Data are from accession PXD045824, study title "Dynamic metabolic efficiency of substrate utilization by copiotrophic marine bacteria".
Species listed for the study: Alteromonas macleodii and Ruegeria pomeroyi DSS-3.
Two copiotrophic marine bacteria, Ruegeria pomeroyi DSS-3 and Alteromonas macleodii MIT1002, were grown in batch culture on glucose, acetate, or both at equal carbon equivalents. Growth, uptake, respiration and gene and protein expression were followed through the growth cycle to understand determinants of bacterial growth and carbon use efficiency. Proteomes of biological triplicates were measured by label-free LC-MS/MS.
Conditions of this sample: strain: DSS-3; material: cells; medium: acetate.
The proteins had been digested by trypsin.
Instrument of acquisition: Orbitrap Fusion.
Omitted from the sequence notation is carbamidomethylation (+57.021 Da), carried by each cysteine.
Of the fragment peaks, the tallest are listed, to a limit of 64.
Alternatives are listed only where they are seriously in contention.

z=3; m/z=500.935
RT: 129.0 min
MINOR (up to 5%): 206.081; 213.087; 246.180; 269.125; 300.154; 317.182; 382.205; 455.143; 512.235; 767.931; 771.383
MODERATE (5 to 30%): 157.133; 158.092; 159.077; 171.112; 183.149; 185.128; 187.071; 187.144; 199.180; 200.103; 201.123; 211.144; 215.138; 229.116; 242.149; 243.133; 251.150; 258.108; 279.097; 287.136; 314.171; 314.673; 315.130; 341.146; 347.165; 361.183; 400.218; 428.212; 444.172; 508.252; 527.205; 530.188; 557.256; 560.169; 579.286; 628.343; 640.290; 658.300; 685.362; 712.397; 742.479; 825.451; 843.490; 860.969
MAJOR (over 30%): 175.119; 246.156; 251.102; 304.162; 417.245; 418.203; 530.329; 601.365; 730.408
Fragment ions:
  175.119 y1
  304.162 y2
  417.245 y3
  530.329 y4
  601.365 y5
  730.408 y6
  843.490 y7
  229.116 b2
  300.154 b3
  428.212 b4
  557.256 b5
  658.300 b6
  771.383 b7
  158.092 y1-NH3
  287.136 y2-NH3
  400.218 y3-NH3
  712.397 y6-H2O
  640.290 b6-H2O
  201.123 a2
  157.133 int. AL-CO
  159.077 int. DA-CO
  185.128 int. AL
  187.071 int. DA
  187.144 int. TL-CO
  200.103 int. AQ
  215.138 int. TL
  243.133 int. LE
  258.108 int. QE
  314.171 int. LEA
  315.130 int. DAQ
  444.172 int. DAQE
Likeliest peptide: LDAQETLEALLER (99%)
Calculated monoisotopic mass: 1499.7831 Da
Cleavages seen: 11 of 12
Species: Ruegeria pomeroyi
Observed mass: 1499.783 Da